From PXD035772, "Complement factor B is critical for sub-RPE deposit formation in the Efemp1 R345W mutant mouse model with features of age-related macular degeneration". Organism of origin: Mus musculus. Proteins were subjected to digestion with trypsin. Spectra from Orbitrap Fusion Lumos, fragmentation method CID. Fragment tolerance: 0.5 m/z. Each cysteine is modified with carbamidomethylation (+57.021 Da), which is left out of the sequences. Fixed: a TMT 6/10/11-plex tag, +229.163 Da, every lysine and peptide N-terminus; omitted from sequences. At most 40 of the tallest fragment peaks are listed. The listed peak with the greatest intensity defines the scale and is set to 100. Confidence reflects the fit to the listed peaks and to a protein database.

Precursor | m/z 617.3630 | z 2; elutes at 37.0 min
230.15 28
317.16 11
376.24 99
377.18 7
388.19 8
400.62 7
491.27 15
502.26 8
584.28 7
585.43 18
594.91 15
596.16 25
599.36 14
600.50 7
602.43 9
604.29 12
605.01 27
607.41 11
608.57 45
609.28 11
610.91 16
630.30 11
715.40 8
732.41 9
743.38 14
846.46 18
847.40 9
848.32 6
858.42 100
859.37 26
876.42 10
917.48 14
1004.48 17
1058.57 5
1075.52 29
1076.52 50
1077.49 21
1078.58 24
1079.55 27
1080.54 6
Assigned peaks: b1 317.16 | y1 376.24 | y1 iso1 377.18 | b2 388.19 | y2 491.27 | b3 502.26 | y3 604.29 | precursor-18^2+ 608.57 | b4 630.30 | y4 732.41 | b5 743.38 | y5 846.46 | y5 iso1 847.40 | b6 858.42 | b6 iso1 859.37 | y6 917.48
First choice: SANQLDK
Reliability: 99%
Mods: only the fixed ones
Error: -1.3 ppm
Explained intensity: 51%
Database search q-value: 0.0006
Protein match: Protein MTSS 2 (Mtss2, Q6P9S0)
Residues: 117-123
Species: Mus musculus
Measured neutral mass: 1232.711 Da
Order not shown by the fragments: none